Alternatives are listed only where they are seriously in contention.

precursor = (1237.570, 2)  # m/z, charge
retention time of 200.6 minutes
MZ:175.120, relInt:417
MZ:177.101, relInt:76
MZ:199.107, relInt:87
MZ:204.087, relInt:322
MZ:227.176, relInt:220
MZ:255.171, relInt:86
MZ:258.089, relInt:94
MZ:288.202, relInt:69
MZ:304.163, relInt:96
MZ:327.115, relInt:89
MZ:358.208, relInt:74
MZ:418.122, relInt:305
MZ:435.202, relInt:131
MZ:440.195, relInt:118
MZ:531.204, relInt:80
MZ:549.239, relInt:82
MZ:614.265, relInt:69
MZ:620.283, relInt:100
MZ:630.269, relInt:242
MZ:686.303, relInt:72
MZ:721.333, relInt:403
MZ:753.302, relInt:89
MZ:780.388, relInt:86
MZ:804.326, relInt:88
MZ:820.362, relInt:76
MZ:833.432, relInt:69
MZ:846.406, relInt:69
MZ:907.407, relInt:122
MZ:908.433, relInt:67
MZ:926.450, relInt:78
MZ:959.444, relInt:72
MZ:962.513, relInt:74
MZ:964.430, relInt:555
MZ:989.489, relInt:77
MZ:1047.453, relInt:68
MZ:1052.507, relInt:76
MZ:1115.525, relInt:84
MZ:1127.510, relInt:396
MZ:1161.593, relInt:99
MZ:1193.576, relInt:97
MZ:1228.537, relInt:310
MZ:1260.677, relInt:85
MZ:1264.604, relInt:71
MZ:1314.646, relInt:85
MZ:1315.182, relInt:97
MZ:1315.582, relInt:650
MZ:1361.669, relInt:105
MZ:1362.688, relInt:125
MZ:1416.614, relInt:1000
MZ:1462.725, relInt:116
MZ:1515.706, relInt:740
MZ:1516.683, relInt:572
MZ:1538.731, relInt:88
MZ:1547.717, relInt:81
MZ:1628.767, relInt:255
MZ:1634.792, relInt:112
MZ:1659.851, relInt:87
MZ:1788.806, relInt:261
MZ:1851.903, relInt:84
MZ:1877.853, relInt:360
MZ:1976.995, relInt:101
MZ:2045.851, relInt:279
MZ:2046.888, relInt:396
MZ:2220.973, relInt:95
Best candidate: [+42.0106]-LVSSPC[+57.0215]C[+57.0215]IVTSTYGWTANMER
Est. probability: 99%
Chemical formula: C105H164N28O35S3
Calculated monoisotopic mass: 2473.1076 Da
Explained intensity: 57%
From protein: Heat shock protein HSP 90-beta (HSP90AB1, P08238)
Protein positions: 584-604
Residues whose order the peaks leave open: L1-V2, P5-C6
Annotation: {"y12": 1416.614, "y13": 1515.706, "y11": 1315.582, "y8": 964.430, "y1": 175.120, "y6": 721.333, "y9": 1127.510, "y10": 1228.537, "int PC[+57.0215]C[+57.0215]": 418.122, "y17": 2045.851, "y15": 1788.806, "y14": 1628.767, "a2": 227.176, "y3": 435.202, "y7": 907.407, "y5": 620.283, "y2": 304.163, "int PC[+57.0215]": 258.089, "b2": 255.171, "y4": 549.239, "int PC[+57.0215]C[+57.0215]I": 531.204, "b8": 959.444}

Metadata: The analysed material came from Homo sapiens. Recorded for this sample: strain: OVISE; material: cultured cells; genotype: ARID1A mutant with tet-inducible wild-type ARID1A; treatment: doxycycline (ARID1A induction); dose: 1 µg/ml; time: 96 h; medium: RPMI 1640 with 10% fetal calf serum. Proteins were subjected to digestion with trypsin. Peptides were fragmented with HCD.